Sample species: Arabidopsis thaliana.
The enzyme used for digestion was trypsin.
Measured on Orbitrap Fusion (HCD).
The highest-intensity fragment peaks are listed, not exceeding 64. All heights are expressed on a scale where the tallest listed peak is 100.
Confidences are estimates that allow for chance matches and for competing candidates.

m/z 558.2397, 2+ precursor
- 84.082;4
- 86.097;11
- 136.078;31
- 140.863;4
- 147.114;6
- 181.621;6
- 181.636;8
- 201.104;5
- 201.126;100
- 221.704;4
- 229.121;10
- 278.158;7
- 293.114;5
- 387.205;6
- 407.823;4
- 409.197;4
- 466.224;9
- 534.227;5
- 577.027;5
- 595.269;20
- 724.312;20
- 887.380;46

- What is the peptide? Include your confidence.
  DIYEEGMMK (confident, 99%)

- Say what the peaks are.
  K-NH3 immonium: 84.082
L/I immonium: 86.097
Y immonium: 136.078
y(1): 147.114
a(2): 201.126
b(2): 229.121
y(2): 278.158
y(3): 409.197
y(4): 466.224
y(5): 595.269
y(6): 724.312
y(7): 887.380